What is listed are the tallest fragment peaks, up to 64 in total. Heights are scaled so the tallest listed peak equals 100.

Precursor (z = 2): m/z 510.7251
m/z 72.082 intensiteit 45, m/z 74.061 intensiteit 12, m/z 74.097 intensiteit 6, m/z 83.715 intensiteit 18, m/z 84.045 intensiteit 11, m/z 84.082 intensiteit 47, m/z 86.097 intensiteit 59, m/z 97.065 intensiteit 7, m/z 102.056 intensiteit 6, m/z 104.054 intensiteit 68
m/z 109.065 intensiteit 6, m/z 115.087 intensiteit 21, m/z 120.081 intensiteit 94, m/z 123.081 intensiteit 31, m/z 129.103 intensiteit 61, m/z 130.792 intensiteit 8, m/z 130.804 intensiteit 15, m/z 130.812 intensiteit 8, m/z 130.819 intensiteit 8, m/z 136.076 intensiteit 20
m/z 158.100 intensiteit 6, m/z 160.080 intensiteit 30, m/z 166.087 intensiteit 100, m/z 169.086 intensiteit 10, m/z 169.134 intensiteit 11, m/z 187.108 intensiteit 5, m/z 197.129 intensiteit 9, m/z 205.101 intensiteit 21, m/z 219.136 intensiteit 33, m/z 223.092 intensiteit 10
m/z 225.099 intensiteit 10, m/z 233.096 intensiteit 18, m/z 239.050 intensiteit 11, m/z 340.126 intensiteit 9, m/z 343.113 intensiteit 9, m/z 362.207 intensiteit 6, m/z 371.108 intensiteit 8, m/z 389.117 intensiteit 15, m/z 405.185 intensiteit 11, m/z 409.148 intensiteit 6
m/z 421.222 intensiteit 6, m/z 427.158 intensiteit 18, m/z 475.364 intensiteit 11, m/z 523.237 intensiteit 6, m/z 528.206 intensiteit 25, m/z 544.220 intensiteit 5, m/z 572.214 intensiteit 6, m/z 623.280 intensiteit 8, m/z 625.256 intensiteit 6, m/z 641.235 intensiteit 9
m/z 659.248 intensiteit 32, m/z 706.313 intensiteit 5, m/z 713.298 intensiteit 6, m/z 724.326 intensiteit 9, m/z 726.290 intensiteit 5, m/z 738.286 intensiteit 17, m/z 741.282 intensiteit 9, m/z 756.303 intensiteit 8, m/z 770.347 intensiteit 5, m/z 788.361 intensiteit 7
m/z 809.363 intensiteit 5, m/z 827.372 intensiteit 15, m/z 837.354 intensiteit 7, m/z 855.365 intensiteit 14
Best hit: MTSDHSPVF (prob. 0.98)
Molecular formula: C44H65N11O15S
Error: -2.5 ppm
Intensity explained: 49%
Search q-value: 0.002
Peak assignments: 166.087: y1, 362.207: y3, 788.361: y7, 233.096: b2, 572.214: b5, 659.248: b6, 756.303: b7, 855.365: b8, 770.347: y7-18, 641.235: b6-18, 738.286: b7-18, 837.354: b8-18, 205.101: a2, 544.220: a5, 827.372: a8, 169.134: internal PV-28, 197.129: internal PV, 225.099: internal HS, 340.126: internal SDH, 421.222: internal HSPV, 427.158: internal SDHS, 72.082: imm. V, 74.061: imm. T, 104.054: imm. M, 120.081: imm. F

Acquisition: The sample under study is from Homo sapiens. The sample: material: leukemic blasts; clinical group: acute myeloid leukemia; extract: MHC class I peptides. Which protease was used? None; the peptides were measured undigested. Mass spectrometer used: Q Exactive HF.